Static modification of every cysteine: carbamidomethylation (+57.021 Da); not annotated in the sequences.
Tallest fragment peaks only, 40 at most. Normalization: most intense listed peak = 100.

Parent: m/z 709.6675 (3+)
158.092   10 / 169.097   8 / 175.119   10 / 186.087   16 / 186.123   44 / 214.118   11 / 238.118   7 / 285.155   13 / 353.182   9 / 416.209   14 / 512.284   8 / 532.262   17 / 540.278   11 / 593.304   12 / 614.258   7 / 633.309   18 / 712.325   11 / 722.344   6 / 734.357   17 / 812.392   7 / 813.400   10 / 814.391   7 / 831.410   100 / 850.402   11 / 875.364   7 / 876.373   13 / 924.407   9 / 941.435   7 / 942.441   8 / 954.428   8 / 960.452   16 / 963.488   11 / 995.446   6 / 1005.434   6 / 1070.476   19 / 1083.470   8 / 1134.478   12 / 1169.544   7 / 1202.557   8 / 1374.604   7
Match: NVPSAGGGIGDGGQEPTTGNWR, 90%
Formula: C88H135N29O33; Precursor mass error: +1.4 ppm; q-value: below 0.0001; Source protein: Dynamin-1-like protein (Dnm1l, Q8K1M6); Location: 569-590; Taxon: Mus musculus; Measured neutral mass: 2125.981 Da; Residues the ladder does not order: N1-V2, P3-I9, G10-D11, G12-Q14, G19-W21
Labelled peaks: y1-NH3 (158.092); y1 (175.119); a2 (186.123); b2 (214.118); y7²⁺ (416.209); y4 (532.262); y5 (633.309); y6 (734.357); y7-H2O (813.400); y7 (831.410); y8-H2O (942.441); y8 (960.452); y11 (1202.557); y13 (1374.604)
Looks chimeric with: NAVEEYVYEM[+15.9949]R, 2+, precursor 709.82. Ions: b2 (186.087); b3 (285.155); y4 (614.258); y7 (1005.434); y8 (1134.478)

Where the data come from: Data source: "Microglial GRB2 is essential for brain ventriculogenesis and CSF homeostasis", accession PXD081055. Sample origin: Mus musculus. Experimental condition: material: whole brain; genotype: wild type (Grb2 fl/fl control). Proteolysis: trypsin. The measurements used Q Exactive Plus as the mass spectrometer and HCD for fragmentation.